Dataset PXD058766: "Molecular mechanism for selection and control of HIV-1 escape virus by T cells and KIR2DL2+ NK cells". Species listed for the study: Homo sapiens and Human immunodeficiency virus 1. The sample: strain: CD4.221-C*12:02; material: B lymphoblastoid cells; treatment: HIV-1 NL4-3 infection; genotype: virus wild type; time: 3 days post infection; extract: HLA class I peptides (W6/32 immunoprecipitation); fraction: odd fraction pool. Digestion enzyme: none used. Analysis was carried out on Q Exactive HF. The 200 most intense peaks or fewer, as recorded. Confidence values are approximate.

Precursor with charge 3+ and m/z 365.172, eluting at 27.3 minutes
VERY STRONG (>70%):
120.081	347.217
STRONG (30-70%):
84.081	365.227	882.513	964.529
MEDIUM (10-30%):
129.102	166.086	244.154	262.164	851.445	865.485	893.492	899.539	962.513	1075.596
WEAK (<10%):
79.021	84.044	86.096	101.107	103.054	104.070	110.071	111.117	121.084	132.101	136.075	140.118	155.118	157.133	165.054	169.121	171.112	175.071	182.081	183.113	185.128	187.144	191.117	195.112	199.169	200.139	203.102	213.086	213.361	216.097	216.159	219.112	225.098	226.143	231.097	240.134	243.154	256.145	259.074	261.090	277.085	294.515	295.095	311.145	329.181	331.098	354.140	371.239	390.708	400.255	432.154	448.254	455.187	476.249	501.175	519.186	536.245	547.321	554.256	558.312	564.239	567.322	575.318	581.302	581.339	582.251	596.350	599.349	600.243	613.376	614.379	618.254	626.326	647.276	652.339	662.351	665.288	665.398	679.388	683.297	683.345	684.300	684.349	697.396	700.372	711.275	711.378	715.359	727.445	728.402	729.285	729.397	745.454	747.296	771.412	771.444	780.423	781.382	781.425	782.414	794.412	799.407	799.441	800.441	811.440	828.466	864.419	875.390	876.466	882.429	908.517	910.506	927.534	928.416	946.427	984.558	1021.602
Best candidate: FAKEVSHEM[+15.9949]
Certainty: firm
Modifications: oxidation on M9; Molecular formula: C47H72N12O16S; Monoisotopic mass: 1092.4910 Da; Share of listed intensity explained: 25%; Bond coverage: 7 of 8; Species: Homo sapiens; Observed mass: 1092.494 Da
Ions assigned: 84.044 is imm. E-H2O; 84.081 is imm. K-NH3; 101.107 is imm. K; 110.071 is imm. H; 120.081 is imm. F; 121.084 is imm. F isotope; 191.117 is a2; 219.112 is b2; 231.097 is y2-CH4SO; 277.085 is y2-H2O; 295.095 is y2; 432.154 is y3; 448.254 is a4; 455.187 is y4-CH4SO; 476.249 is b4; 501.175 is y4-H2O; 519.186 is y4; 547.321 is a5; 554.256 is y5-CH4SO; 575.318 is b5; 600.243 is y5-H2O; 618.254 is y5; 662.351 is b6; 683.297 is y6-CH4SO; 684.300 is y6-CH4SO isotope; 729.285 is y6-H2O; 747.296 is y6; 771.412 is a7; 799.407 is b7; 875.390 is y7; 882.429 is y8-CH4SO; 928.416 is y8-H2O; 946.427 is y8